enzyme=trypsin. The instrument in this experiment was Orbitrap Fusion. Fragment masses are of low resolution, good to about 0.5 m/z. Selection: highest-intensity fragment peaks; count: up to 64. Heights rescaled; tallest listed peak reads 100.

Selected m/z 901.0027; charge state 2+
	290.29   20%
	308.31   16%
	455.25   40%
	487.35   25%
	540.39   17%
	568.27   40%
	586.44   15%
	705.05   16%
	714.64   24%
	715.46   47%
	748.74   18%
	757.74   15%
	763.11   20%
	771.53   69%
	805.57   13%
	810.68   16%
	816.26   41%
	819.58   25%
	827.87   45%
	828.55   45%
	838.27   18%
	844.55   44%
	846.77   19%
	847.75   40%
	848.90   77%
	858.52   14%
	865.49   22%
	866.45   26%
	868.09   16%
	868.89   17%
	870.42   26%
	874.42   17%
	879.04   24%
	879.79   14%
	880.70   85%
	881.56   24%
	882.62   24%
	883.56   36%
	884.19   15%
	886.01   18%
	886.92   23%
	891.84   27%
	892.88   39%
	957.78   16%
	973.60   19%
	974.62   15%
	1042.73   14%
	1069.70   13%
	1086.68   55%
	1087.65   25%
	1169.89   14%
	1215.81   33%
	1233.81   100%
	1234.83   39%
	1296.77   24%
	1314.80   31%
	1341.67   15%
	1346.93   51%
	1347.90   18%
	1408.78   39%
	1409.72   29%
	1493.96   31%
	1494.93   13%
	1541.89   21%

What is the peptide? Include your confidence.
#1 GIHFLFEENKVNLIK (prob. 0.99)

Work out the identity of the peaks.
487.35 is y4; 586.44 is y5; 714.64 is y6; 828.55 is y7; 957.78 is y8; 1086.68 is y9; 1233.81 is y10; 1346.93 is y11; 1493.96 is y12; 816.26 is y13++; 308.31 is b3; 455.25 is b4; 715.46 is b6; 844.55 is b7; 973.60 is b8; 1087.65 is b9; 1215.81 is b10; 1314.80 is b11; 1541.89 is b13; 771.53 is b13++; 290.29 is b3-H2O; 1296.77 is b11-H2O; 540.39 is a5; 1069.70 is y9-NH3 or b9-H2O; 1234.83 is y10 isotope; 1347.90 is y11 isotope; 1494.93 is y12 isotope

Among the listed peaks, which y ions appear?
y4, y5, y6, y7, y8, y9, y10, y11, y12 and y13.

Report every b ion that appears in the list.
b3, b4, b6, b7, b8, b9, b10, b11 and b13.

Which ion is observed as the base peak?
The peak at m/z 1233.81 is y10: the last 10 residues (FEENKVNLIK), charge 1+.